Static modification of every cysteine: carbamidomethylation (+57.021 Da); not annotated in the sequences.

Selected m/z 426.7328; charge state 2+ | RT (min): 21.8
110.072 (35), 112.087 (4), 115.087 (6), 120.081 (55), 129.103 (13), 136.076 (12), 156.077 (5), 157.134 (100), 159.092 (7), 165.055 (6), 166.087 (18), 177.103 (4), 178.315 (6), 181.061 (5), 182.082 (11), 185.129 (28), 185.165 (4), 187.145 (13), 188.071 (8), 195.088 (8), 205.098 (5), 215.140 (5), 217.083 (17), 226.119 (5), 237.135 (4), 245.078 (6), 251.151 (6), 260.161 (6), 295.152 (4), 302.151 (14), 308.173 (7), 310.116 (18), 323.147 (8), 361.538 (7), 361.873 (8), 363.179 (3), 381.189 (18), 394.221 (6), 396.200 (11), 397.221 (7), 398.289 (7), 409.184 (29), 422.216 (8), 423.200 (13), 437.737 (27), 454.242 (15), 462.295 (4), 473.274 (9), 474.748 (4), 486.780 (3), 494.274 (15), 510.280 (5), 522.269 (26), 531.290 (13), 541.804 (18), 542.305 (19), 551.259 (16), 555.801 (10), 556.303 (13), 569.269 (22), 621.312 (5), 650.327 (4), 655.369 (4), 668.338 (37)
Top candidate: AIVDGHLQ (0.99)
Elemental formula: C37H61N11O12; Calculated monoisotopic mass: 851.4501 Da; Error: +1.1 ppm; Explained intensity: 40%; Bond coverage: 5 of 7; Measured neutral mass: 851.451 Da; Stretches of unproven order: A1-I2, L7-Q8
Peaks accounted for:
ion	m/z
y2	260.161
y3	397.221
y4	454.242
y5	569.269
y6	668.338
b2	185.129
y5-H2O	551.259
y6-H2O	650.327
a2	157.134
internal GHL	308.173
internal DGH	310.116
internal VDGH	409.184
internal DGHL	423.200
imm H	110.072

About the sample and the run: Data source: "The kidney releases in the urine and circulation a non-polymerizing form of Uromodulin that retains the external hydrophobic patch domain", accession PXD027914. Species: Homo sapiens. Conditions of this sample: method: Orbitrap Fusion Lumos, chymotrypsin digest, EThcD. For digestion, chymotrypsin was used. Fragmentation used: HCD.